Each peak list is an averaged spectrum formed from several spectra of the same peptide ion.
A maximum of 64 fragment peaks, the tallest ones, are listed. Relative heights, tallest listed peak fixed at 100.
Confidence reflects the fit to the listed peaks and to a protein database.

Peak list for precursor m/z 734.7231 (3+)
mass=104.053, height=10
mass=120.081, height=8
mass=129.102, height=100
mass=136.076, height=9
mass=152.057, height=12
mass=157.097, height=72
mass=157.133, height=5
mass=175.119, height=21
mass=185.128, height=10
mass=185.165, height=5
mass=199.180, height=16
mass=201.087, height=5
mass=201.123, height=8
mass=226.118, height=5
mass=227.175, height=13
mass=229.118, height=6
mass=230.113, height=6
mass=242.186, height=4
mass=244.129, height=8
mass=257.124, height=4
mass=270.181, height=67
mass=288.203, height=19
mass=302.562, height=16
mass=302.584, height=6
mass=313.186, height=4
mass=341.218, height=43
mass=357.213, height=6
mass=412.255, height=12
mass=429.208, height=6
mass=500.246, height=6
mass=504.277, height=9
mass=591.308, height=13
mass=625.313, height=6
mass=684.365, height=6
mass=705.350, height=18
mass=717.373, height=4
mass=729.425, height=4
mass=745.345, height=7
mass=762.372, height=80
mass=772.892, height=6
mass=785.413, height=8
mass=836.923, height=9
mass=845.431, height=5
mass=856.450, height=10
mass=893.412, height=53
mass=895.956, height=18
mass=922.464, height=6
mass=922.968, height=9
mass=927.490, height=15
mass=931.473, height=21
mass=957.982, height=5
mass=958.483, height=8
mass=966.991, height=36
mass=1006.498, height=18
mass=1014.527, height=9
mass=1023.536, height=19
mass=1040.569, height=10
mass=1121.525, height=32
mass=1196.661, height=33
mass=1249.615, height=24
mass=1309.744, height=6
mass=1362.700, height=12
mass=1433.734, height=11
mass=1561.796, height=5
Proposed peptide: [Carbamyl]-ILAATQQALKDLMGNSSELR
Confidence in the match: confident
Other candidates: none in contention
PTMs: carbamylation on the N-terminus
Protein match: Protein YhgF (yhgF, P46837)
Protein's organism: Escherichia coli
Order not fixed by the main ion series: S17-E18
Labelled peaks:
129.102  a1
762.372  y7
157.097  b1
270.181  b2
893.412  y8
341.218  b3
966.991  y18^2+
1196.661  b11
1121.525  y10
1249.615  y11
931.473  y17^2+
175.119  y1
288.203  y2
1023.536  y19^2+
895.956  y16^2+
1006.498  y9
705.350  y6
591.308  y5
1362.700  y12
412.255  b4
1433.734  y13
104.053  imm(M)
185.128  internal-LA
836.923  y15-NH3^2+
504.277  y4
922.968  y17-NH3^2+
1014.527  b19^2+
244.129  y4-NH3^2+
201.123  internal-DL-CO
958.483  y18-NH3^2+
745.345  y7-NH3
625.313  y11^2+
357.213  internal-LKD
772.892  y14-NH3^2+
922.464  y17-H2O^2+
229.118  internal-DL
230.113  internal-TQ
429.208  internal-ATQQ
1309.744  b12
957.982  b18^2+
1561.796  y14
157.133  internal-LA-CO
845.431  y15^2+
313.186  internal-QAL
717.373  y13^2+
242.186  a2
257.124  internal-QQ

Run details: Derived from Escherichia coli. These are HCD spectra.